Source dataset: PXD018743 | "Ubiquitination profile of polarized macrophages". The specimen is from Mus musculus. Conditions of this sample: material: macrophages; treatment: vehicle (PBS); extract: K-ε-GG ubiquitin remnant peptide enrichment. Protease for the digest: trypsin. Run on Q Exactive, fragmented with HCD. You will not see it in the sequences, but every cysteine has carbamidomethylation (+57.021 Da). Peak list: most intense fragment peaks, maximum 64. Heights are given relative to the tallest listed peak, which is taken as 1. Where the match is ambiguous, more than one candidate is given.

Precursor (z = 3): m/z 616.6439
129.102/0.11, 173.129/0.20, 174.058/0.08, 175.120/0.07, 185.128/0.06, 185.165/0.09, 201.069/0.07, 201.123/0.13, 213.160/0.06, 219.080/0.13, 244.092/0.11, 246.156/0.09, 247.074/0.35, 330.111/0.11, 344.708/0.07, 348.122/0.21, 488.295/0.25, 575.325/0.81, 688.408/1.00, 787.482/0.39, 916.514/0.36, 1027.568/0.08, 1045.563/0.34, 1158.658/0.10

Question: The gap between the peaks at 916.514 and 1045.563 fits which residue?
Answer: The two peaks differ by 129.049; this matches glutamate (E), residue mass 129.043.

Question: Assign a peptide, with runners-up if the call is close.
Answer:
1. MDTVGDALEEVLSK[GG]AR (0.99)

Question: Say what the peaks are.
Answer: 173.13 -> internal TV-CO | 175.12 -> y1 | 185.13 -> internal AL | 185.17 -> internal VL-CO | 201.12 -> internal TV | 213.16 -> internal VL | 219.08 -> a2 | 244.09 -> internal GDA | 246.16 -> y2 | 247.07 -> b2 | 330.11 -> b3-H2O | 344.71 -> y5++ | 348.12 -> b3 | 488.30 -> y3 | 575.33 -> y4 | 688.41 -> y5 | 787.48 -> y6 | 916.51 -> y7 | 1045.56 -> y8 | 1158.66 -> y9

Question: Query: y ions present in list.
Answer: y1, y2, y3, y4, y5, y6, y7, y8 and y9.

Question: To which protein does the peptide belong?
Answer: Growth arrest and DNA damage-inducible protein GADD45 alpha (Gadd45a, P48316), residues 16 to 31.